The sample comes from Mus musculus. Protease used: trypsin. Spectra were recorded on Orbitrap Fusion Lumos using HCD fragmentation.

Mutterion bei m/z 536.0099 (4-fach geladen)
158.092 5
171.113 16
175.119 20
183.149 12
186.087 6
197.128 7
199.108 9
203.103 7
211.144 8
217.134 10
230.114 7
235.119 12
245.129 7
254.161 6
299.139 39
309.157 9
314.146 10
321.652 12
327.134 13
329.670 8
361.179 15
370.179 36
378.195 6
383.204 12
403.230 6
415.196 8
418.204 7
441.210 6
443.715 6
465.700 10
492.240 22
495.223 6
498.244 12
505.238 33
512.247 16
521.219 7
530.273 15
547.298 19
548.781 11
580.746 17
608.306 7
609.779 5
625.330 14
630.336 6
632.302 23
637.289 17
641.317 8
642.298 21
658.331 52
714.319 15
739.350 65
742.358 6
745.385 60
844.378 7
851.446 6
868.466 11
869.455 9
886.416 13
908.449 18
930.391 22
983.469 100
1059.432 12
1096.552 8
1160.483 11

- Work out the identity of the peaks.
  175.12 y(1); 361.18 y(3); 498.24 y(4); 314.15 y(5)++; 714.32 y(6); 930.39 y(8); 465.70 y(8)++; 1059.43 y(9); 1160.48 y(10); 580.75 y(10)++; 637.29 y(11)++; 742.36 y(13)++; 254.16 b(2); 383.20 b(3); 530.27 b(4); 658.33 b(5); 329.67 b(5)++; 378.20 b(6)++; 868.47 b(7); 158.09 y(1)-NH3; 521.22 y(9)-H2O++; 851.45 b(7)-NH3; 630.34 a(5)

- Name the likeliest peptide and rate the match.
  1. RPEFQPLLTESESEHGER, very likely
Another precursor seems to contribute: YYLNDLDR (2+, m/z 536.26): 327.13 b(2); 403.23 y(3); 632.30 y(5); 745.39 y(6); 908.45 y(7)